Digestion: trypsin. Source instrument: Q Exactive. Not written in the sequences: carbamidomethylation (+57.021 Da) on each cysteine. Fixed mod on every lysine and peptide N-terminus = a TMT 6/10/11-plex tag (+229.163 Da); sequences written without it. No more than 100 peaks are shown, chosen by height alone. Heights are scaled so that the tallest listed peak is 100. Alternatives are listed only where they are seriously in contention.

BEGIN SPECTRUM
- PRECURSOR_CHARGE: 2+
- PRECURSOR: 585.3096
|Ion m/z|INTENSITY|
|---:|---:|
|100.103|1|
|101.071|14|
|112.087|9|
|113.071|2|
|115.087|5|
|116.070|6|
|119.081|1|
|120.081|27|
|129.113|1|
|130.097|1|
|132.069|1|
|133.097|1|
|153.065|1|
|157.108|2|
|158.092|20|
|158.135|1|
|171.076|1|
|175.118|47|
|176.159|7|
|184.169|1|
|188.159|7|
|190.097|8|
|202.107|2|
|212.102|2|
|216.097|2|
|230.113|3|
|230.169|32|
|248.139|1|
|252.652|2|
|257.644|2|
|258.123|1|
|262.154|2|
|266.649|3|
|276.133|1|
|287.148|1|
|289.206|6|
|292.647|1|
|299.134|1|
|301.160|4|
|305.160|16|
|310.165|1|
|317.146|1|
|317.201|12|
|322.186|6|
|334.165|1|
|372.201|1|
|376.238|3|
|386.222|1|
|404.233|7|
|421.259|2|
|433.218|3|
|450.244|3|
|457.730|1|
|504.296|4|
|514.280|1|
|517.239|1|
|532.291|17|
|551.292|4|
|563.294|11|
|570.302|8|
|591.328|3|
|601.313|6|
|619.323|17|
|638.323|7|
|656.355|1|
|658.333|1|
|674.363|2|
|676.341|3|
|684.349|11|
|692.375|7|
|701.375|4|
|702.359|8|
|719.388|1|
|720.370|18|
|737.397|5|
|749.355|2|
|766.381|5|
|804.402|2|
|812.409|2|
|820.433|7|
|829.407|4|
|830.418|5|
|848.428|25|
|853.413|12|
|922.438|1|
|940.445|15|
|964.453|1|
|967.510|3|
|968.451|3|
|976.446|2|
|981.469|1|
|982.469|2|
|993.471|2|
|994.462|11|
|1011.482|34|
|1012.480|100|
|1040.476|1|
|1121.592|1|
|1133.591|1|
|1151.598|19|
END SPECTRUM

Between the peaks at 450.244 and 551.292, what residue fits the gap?
The gap amounts to 101.048; the matching residue is threonine (T) at residue mass 101.048.

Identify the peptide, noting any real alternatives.
SSQSTQFR (0.99)

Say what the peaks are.
| m/z | ion |
|---|---|
| 101.071 | imm Q |
| 112.087 | imm R-17 |
| 120.081 | imm F |
| 129.113 | imm R |
| 157.108 | y1-18 |
| 158.092 | y1-17 |
| 175.118 | y1 |
| 212.102 | internal TQ-18 |
| 216.097 | internal SQ |
| 230.113 | internal TQ |
| 230.169 | whole tag |
| 248.139 | internal QF-28 |
| 276.133 | internal QF |
| 289.206 | a1 |
| 299.134 | internal QST-18 |
| 305.160 | y2-17 |
| 317.146 | internal QST |
| 317.201 | b1 |
| 322.186 | y2 |
| 376.238 | a2 |
| 386.222 | b2-18 |
| 404.233 | b2 |
| 433.218 | y3-17 |
| 450.244 | y3 |
| 504.296 | a3 |
| 514.280 | b3-18 |
| 532.291 | b3 |
| 551.292 | y4 |
| 591.328 | a4 |
| 601.313 | b4-18 |
| 619.323 | b4 |
| 638.323 | y5 |
| 692.375 | a5 |
| 702.359 | b5-18 |
| 720.370 | b5 |
| 749.355 | y6-17 |
| 766.381 | y6 |
| 820.433 | a6 |
| 830.418 | b6-18 |
| 848.428 | b6 |
| 853.413 | y7 |

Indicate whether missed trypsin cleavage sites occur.
No missed cleavages.